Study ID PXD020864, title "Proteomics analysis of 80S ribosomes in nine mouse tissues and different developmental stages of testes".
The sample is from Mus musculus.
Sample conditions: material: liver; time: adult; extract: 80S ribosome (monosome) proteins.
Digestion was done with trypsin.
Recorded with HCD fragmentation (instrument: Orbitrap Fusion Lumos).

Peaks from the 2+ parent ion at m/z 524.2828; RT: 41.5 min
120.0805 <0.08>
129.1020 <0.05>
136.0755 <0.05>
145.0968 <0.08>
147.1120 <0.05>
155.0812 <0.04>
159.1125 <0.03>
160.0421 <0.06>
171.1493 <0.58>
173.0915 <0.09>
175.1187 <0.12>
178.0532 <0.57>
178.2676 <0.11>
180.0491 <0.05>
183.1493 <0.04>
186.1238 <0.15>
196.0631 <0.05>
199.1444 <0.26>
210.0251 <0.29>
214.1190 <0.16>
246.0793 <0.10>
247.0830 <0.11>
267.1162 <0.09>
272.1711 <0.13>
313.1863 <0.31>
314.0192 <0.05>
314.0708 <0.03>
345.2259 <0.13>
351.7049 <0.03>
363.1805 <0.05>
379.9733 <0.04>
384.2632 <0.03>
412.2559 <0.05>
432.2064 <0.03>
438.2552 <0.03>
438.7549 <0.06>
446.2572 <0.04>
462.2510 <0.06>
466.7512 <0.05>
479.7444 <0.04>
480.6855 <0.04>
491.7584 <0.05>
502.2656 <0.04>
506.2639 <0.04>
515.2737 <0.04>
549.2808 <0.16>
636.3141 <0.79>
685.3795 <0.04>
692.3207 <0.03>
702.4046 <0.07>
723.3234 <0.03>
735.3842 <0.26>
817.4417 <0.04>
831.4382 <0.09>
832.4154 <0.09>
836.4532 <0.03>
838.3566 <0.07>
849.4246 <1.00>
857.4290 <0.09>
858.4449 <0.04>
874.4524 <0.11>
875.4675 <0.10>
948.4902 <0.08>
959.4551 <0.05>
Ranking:
1. VVNVSSVMGR (very strong)
Modified residues: none; Calculated monoisotopic mass: 1046.5543 Da; Mass error: -3.1 ppm; Intensity explained: 53%; Bonds covered: 8 of 9; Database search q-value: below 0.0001
Peak annotations: a2 = 171.15, y1 = 175.12, internal VN-CO = 186.12, b2 = 199.14, internal VN = 214.12, b3 = 313.19, y3 = 363.18, a4 = 384.26, b4 = 412.26, y4 = 462.25, prec-H2O²⁺ = 515.27, y5 = 549.28, y6 = 636.31, b7 = 685.38, y7 = 735.38, y8 = 849.42, y9 = 948.49